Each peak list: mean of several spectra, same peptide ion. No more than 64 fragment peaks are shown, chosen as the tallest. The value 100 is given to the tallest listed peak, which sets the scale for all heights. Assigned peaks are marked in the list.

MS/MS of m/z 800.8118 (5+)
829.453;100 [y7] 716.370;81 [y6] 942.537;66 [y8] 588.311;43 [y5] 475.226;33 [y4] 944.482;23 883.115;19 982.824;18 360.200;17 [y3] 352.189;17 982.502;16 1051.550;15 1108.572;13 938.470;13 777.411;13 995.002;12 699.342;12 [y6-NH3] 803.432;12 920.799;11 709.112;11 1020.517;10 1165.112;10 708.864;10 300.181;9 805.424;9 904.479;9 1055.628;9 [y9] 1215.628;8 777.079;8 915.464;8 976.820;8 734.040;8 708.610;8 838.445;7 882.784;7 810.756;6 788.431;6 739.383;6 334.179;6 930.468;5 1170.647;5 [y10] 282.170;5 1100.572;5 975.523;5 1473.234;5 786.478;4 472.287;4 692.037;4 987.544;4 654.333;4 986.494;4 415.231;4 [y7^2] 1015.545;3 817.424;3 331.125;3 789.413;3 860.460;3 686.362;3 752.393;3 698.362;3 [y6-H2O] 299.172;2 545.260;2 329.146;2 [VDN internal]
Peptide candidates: {"DYSQYYRTIEELQNKILTATVDNAN(deam)ILLQIDNAR": "65%", "DYSQYYRTIEELQN(deam)KILTATVDNANILLQIDNAR": "10%", "DYSQYYRTIEELQNKILTATVDN(deam)ANILLQIDNAR": "10%"}
Localization is not certain.

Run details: The sample under study is from Escherichia coli. Peptide fragmentation: HCD.